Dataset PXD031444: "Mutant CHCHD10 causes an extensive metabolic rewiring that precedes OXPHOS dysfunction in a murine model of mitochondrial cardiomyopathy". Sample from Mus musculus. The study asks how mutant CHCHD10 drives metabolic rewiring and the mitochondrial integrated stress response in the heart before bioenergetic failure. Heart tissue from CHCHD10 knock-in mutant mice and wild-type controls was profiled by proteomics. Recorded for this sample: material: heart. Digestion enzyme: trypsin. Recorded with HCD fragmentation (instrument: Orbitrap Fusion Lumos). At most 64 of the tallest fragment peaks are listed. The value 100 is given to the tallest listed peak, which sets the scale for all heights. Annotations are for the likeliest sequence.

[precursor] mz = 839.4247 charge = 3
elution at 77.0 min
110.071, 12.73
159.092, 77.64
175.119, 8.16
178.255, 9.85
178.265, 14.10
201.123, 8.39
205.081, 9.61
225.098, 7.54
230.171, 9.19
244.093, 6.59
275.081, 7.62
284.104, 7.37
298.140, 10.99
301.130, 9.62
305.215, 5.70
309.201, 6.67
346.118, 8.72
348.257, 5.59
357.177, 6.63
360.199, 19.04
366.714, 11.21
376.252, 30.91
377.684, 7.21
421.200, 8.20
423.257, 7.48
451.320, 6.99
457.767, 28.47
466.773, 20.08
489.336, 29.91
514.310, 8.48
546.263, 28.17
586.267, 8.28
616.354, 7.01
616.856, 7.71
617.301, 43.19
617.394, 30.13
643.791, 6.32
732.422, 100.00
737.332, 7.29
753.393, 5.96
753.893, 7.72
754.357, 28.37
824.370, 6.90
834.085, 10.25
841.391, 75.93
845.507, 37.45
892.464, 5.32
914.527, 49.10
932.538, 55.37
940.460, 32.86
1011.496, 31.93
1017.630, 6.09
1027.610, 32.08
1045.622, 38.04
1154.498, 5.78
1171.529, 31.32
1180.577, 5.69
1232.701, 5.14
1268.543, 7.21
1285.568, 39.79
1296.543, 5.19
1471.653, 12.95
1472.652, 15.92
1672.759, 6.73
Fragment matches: 175.119 y1, 360.199 y3, 546.263 y5, 617.301 y6, 754.357 y7, 377.684 y7(2+), 841.391 y8, 421.200 y8(2+), 940.460 y9, 1011.496 y10, 1171.529 y11, 586.267 y11(2+), 1285.568 y12, 1471.653 y13, 376.252 b1, 489.336 b2, 617.394 b3, 732.422 b4, 845.507 b5, 932.538 b6, 1045.622 b7, 737.332 y7-NH3, 824.370 y8-NH3, 1154.498 y11-NH3, 1268.543 y12-NH3, 914.527 b6-H2O, 1027.610 b7-H2O, 348.257 a1, 1017.630 a7, 201.123 internal-IS, 225.098 internal-SH, 244.093 internal-QD, 275.081 internal-NC[Carbamidomethyl], 301.130 internal-WN, 346.118 internal-NC[Carbamidomethyl]A, 357.177 internal-LQD, 110.071 immonium H, 159.092 immonium W, 305.215 cleaved tag, 1472.652 y13 iso1
Candidate: [TMTpro]-ALQDISLWNC[Carbamidomethyl]AVSHAGEQGR
Match confidence: 0.99
Also possible: -
Modifications: a TMTpro tag on the N-terminus and carbamidomethylation on C10
Theoretical neutral mass: 2515.2562 Da
Matched intensity: 81%
Protein match: Tubulin-specific chaperone E (Tbce, Q8CIV8)
Position in protein: 128-147
Taxon: Mus musculus
Measured neutral mass: 2515.252 Da